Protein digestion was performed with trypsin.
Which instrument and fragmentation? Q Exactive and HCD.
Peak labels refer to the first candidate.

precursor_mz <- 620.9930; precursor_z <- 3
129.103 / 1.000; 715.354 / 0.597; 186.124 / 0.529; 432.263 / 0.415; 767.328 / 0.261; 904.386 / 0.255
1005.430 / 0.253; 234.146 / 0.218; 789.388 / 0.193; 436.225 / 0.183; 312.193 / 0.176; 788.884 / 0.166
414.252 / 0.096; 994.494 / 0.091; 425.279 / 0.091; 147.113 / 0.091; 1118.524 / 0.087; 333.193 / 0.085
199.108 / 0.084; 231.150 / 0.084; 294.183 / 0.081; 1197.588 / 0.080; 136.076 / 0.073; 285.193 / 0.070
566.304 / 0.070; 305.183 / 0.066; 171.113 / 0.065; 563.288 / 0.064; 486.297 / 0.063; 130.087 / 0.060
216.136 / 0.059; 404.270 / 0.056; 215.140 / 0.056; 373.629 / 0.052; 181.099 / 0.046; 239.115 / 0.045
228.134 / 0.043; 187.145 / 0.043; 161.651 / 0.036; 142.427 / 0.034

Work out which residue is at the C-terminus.
K, lysine.

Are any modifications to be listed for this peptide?
None.

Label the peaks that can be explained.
{"129.103": "a(2)", "130.087": "y(1)-NH3", "147.113": "y(1)", "171.113": "internal PT-CO", "181.099": "internal PT-H2O", "186.124": "internal GK", "187.145": "internal TL-CO", "199.108": "internal PT", "215.140": "internal TL", "216.136": "y(2)-H2O", "234.146": "y(2)", "239.115": "internal TH", "285.193": "b(3)", "294.183": "internal PTL-H2O", "305.183": "y(3)", "312.193": "internal PTL", "333.193": "internal GKF", "404.270": "a(4)", "414.252": "b(4)-H2O", "425.279": "internal PTLL", "432.263": "b(4)", "436.225": "y(4)", "715.354": "y(13)^2+", "767.328": "y(7)", "788.884": "y(14)^2+", "789.388": "y(14)^2+ isotope", "904.386": "y(8)", "1005.430": "y(9)", "1118.524": "y(10)"}

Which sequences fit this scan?
VGKFPTLLTHSEDMASK - high, 99%

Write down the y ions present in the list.
y1, y2, y3, y4, y7, y8, y9, y10, y13 and y14.